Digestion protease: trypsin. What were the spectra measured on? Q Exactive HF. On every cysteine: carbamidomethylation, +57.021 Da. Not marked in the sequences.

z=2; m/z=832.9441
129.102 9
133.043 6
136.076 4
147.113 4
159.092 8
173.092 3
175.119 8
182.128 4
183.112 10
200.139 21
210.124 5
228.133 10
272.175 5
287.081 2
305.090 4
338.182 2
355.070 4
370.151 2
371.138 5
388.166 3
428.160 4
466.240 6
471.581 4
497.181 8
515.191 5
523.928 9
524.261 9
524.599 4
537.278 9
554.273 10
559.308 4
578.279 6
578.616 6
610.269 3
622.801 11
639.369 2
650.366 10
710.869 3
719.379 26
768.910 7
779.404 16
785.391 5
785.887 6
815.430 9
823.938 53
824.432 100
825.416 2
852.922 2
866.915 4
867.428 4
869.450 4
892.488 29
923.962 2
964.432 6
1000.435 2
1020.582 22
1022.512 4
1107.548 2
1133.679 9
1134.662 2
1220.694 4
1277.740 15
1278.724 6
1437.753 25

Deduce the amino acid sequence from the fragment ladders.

Taking the precursor at m/z 832.9441 with its charge of 2+, we get a neutral mass of 1663.874 Da.

The y series goes from the C-terminus, and its starting value is water plus a proton (19.018):
y1 175.119: +156.101 = R
y2 338.182: +163.063 = Y
y3 466.240: +128.058 = Q
y4 537.278: +71.038 = A
y5 650.366: +113.088 = L/I
y6 779.404: +129.038 = E
y7 892.488: +113.084 = L/I
y8 1020.582: +128.094 = K
y9 1133.679: +113.097 = L/I
y10 1220.694: +87.015 = S
y12 1437.753: +217.059 = a mass that would fit C(+57.02) + G
Last y ion to MH+: 227.13 = a mass that would fit A + R, or L/I + N, or Q + V

b ions read from the N-terminal end; the starting point is a proton (1.007):
b2 228.133: +227.126 = a mass that would fit A + R, or L/I + N, or Q + V
b3 388.166: +160.033 = C(+57.02)

Given the precursor mass, the b ion at 388.166 and the y ion at 1220.694 break bonds that are 57.03 apart: G

So far the sequence reads <gap 227.126>CGSLKLELAQYR, with masses in place of the unread parts. Read L as L or I.

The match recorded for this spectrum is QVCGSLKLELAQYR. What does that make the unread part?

227.126 = QV (calculated 227.127)
Calculated mass 1663.872 Da; observed 1663.874 Da.

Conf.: 99%
Assigned peaks: imm C(cam) = 133.043 | imm Y = 136.076 | y1 = 175.119 | a2 = 200.139 | b2-18 = 210.124 | b2 = 228.133 | internal CGS-18 = 287.081 | internal CGS = 305.090 | y2 = 338.182 | b3-18 = 370.151 | b3-17 = 371.138 | b3 = 388.166 | b4-17 = 428.160 | y3 = 466.240 | b5-17 = 515.191 | y4 = 537.278 | y11(2+) = 639.369 | y5 = 650.366 | y12-17(2+) = 710.869 | y12(2+) = 719.379 | y13(2+) = 768.910 | y6 = 779.404 | parent-18(2+) = 823.938 | parent-17(2+) = 824.432 | b8-17 = 869.450 | y7 = 892.488 | y8 = 1020.582 | y9 = 1133.679 | y10 = 1220.694 | y12 = 1437.753